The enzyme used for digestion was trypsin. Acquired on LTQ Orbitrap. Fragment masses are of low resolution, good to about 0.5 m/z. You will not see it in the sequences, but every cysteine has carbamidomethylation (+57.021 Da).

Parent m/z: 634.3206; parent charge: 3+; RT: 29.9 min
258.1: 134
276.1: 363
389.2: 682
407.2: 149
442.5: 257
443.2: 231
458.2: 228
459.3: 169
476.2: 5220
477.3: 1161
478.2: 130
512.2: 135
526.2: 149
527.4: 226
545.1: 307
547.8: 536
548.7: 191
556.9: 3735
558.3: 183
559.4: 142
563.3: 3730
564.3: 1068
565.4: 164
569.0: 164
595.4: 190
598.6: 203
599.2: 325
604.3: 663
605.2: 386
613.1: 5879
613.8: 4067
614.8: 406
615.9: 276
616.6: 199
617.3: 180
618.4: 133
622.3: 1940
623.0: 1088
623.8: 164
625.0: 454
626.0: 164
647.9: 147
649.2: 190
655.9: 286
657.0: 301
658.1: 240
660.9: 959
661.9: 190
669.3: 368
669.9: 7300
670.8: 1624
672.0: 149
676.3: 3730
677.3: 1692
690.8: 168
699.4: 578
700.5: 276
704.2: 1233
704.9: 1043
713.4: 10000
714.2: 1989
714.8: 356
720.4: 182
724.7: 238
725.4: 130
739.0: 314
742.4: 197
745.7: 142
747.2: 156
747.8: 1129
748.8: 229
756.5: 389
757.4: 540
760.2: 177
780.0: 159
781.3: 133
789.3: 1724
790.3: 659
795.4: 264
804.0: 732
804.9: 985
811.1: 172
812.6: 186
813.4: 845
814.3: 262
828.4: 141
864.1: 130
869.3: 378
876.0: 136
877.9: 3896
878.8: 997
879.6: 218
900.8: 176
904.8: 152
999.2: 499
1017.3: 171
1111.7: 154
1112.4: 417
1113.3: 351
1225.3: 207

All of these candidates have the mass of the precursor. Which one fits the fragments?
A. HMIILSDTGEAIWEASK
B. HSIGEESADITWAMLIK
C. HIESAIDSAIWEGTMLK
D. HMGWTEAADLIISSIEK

D
Match counts for b and y ions: 5 for A, 4 for B, 5 for C and 22 for D.

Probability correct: 0.99
Peak labels: 276.1 -> y2, 389.2 -> y3, 476.2 -> y4, 563.3 -> y5, 676.3 -> y6, 789.3 -> y7, 999.2 -> b9, 1112.4 -> b10, 556.9 -> b10(2+), 1225.3 -> b11, 669.9 -> b12(2+), 713.4 -> b13(2+), 877.9 -> b16(2+), 458.2 -> y4-H2O, 660.9 -> b12-H2O(2+), 704.2 -> b13-H2O(2+), 747.8 -> b14-H2O(2+), 613.1 -> b5 or b11(2+), 813.4 -> b7 or b15(2+), 477.3 -> y4 M+1, 564.3 -> y5 M+1, 677.3 -> y6 M+1, 790.3 -> y7 M+1, 1113.3 -> b10 M+1